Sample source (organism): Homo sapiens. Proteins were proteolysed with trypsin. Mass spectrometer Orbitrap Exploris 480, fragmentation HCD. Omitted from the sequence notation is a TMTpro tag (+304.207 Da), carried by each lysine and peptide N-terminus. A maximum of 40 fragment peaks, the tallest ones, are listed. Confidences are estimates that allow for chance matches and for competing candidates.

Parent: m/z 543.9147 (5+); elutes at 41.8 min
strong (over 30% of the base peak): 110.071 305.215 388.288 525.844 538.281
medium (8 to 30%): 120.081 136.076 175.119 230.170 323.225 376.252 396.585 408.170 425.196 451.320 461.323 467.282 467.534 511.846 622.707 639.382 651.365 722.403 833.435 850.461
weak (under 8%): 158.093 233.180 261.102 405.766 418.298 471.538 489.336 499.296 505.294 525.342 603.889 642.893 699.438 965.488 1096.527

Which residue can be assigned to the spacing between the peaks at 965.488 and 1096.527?
Observed difference: 131.039. Matching residue: methionine (M). Residue mass: 131.040.

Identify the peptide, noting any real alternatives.
* AIKEHKMDQAIIFCR (almost certain, 99%)

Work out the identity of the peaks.
| m/z | ion |
|---|---|
| 110.071 | immonium H |
| 120.081 | immonium F |
| 158.093 | y1-NH3 |
| 175.119 | y1 |
| 261.102 | y2-NH3 |
| 305.215 | intact tag |
| 376.252 | b1 |
| 396.585 | b5³⁺ |
| 408.170 | y3-NH3 |
| 425.196 | y3 |
| 461.323 | b3²⁺ |
| 489.336 | b2 |
| 525.844 | b4²⁺ |
| 538.281 | y4 |
| 622.707 | b8³⁺ |
| 651.365 | y5 |
| 722.403 | y6 |
| 850.461 | y7 |
| 965.488 | y8 |
| 1096.527 | y9 |

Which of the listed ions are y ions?
y1, y3, y4, y5, y6, y7, y8 and y9.